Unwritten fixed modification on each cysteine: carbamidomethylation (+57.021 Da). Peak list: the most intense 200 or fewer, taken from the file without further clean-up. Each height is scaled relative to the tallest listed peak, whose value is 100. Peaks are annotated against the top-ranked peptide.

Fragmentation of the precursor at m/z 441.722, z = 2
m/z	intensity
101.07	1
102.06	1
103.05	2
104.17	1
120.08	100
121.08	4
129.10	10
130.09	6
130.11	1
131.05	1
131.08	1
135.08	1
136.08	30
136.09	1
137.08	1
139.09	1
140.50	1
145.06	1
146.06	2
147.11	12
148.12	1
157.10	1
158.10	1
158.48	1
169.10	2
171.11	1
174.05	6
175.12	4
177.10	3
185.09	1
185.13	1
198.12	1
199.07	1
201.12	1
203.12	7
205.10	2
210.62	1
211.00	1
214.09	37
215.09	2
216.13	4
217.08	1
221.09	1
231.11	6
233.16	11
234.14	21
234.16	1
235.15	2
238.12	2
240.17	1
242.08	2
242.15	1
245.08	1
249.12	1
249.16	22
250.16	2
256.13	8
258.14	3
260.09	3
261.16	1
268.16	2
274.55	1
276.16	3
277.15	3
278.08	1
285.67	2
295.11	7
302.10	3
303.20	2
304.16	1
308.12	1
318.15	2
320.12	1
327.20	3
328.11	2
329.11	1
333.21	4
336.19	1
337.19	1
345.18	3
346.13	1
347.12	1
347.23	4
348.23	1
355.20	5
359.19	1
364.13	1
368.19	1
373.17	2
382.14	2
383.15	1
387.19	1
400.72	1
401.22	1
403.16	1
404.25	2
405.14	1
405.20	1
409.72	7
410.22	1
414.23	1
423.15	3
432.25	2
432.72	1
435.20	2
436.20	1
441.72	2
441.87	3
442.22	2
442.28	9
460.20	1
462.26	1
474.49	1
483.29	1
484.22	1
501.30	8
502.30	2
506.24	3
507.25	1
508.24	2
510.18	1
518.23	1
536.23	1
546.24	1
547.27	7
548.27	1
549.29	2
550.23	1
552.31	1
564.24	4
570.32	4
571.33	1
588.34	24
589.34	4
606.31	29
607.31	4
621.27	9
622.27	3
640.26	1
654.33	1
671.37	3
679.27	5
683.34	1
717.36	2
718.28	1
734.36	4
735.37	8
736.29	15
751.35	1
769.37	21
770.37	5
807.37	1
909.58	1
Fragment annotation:
147.11  y1+
234.14  y2+
333.21  y3+
404.25  y4+
501.30  y5+
588.34  y6+
735.37  y7+
368.19  y7++
295.11  b2+
382.14  b3+
550.23  b5+
129.10  y1-H2O+
130.09  y1-NH3+
216.13  y2-H2O+
483.29  y5-H2O+
242.15  y5-H2O++
570.32  y6-H2O+
285.67  y6-H2O++
671.37  y7-CH4SO+
717.36  y7-H2O+
336.19  y7-CH4SO++
359.19  y7-H2O++
231.11  b2-CH4SO+
318.15  b3-CH4SO+
364.13  b3-H2O+
409.72  parent-CH4SO++
432.72  parent-H2O++
441.72  parent++
238.12  internal-SPA-H2O
256.13  internal-SPA
258.14  internal-AVS
268.16  internal-PAV
355.20  internal-SPAV
403.16  internal-M(+15.99)SPA
120.08  imm F
121.08  imm F 13C
130.11  y1-H2O+ 13C
148.12  y1+ 13C
235.15  y2+ 13C
383.15  b3+ 13C
410.22  parent-CH4SO++ 13C
502.30  y5+ 13C
589.34  y6+ 13C
Peptide: FM(+15.99)SPAVSK
Certainty: 0.99
PTMs: oxidation on M2
Explained intensity: 44%
Bonds covered: 7 of 7
Neutral mass: 881.429 Da
Order not shown by the fragments: none

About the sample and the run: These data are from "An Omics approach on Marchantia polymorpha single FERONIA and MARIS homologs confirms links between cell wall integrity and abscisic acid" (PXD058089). Material from Marchantia polymorpha was analysed. Sample conditions: run type: fraction series; material: thallus with rhizoids; pooled conditions: Tak-1, Tak-2, Mpfer-1, Mpmri-1; extract: strong cation exchange fractionation; fraction: SCX fraction 5. Enzyme: trypsin. The instrument in this experiment was Q Exactive Plus; ions were fragmented by HCD.